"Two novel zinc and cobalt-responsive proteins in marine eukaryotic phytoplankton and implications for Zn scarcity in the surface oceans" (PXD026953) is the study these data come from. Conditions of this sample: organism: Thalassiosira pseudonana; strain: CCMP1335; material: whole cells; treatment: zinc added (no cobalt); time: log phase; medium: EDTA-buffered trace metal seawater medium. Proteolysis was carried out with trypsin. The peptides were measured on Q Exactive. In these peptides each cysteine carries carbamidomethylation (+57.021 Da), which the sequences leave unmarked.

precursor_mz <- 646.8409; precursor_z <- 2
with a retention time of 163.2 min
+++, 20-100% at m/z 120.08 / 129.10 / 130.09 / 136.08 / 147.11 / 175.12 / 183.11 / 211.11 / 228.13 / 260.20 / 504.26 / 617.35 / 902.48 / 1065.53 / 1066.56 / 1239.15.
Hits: {"LNYDGLIEDLK": 0.99}
Chemical formula: C58H93N13O20
Share of listed intensity explained: 70%
From protein: aspartate transaminase (AAT2, B8BQR8)
Residues: 169-179
Precursor neutral mass: 1291.667 Da
Order taken from the database: L1-N2, D4-L6, E8-D9
Fragment ions: 129.10 [y(1)-H2O] | 130.09 [y(1)-NH3] | 136.08 [imm Y] | 147.11 [y(1)] | 211.11 [b(2)-NH3] | 228.13 [b(2)] | 260.20 [y(2)] | 504.26 [y(4)] | 617.35 [y(5)] | 902.48 [y(8)] | 1065.53 [y(9)]